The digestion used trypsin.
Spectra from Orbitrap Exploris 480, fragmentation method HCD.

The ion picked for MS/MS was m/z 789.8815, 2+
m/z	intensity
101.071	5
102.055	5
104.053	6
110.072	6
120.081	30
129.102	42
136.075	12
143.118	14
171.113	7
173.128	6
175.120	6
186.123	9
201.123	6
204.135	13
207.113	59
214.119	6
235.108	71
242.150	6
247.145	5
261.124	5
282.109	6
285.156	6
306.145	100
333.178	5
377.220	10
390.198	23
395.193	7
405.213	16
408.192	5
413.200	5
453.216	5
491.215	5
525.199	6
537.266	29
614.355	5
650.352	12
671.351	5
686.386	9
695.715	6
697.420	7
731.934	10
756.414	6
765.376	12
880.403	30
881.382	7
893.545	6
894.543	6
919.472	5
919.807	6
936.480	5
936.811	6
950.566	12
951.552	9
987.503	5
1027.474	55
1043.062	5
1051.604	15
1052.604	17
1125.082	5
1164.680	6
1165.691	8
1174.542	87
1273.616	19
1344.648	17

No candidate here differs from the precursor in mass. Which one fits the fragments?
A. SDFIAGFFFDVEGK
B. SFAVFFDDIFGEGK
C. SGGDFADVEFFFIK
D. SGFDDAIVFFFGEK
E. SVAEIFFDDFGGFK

B. Series b and y, matched ions: 2 for A, 14 for B, 0 for C, 1 for D and 0 for E.

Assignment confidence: 99%
Fragment matches:
- imm E, 102.06
- imm F, 120.08
- y1-H2O, 129.10
- internal AV-CO, 143.12
- internal AV, 171.11
- y2-H2O, 186.12
- y2, 204.14
- a2, 207.11
- b2, 235.11
- internal VF, 247.15
- b3, 306.15
- y3, 333.18
- a4, 377.22
- y4, 390.20
- b4, 405.21
- internal FDDI, 491.22
- internal FFDD, 525.20
- y5, 537.27
- y6, 650.35
- y7, 765.38
- y8, 880.40
- y9, 1027.47
- y10, 1174.54
- y11, 1273.62
- y12, 1344.65